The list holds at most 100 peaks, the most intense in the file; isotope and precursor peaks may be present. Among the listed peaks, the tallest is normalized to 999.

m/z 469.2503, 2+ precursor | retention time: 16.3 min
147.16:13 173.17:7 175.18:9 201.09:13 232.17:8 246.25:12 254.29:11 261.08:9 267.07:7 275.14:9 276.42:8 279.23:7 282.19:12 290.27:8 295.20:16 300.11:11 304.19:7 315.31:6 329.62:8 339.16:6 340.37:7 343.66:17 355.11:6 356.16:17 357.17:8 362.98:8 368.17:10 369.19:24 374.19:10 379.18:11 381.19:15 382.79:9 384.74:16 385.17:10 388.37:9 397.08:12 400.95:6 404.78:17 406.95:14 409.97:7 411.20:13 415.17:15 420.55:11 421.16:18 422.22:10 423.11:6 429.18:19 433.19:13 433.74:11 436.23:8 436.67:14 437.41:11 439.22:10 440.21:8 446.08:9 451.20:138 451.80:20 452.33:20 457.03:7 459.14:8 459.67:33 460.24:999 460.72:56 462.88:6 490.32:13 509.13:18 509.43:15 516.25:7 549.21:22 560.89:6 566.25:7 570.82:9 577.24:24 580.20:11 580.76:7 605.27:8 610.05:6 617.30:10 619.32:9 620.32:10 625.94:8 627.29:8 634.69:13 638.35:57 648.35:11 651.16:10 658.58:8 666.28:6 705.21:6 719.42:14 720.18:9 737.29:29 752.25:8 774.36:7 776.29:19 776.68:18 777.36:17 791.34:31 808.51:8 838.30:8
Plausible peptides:
1. EAVESFKK - 0.99
Mods: none
Formula: C42H68N10O14
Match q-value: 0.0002
From protein: Divinyl chlorophyllide a 8-vinyl-reductase, chloroplastic (AB1Y20_014194, A0AB34IFG6)
Protein positions: 372-379
Stretches of unproven order: E1-A2, E4-K8
Assignments: 369.19: y6^2 | 460.24: p-H2O^2 | 638.35: y5 | 737.29: y6

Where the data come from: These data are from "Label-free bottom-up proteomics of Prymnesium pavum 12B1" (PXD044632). Sample origin: Prymnesium parvum. Proteins were subjected to digestion with trypsin. The measurements used Orbitrap Fusion as the mass spectrometer and CID for fragmentation. Fragment tolerance: 0.5 m/z.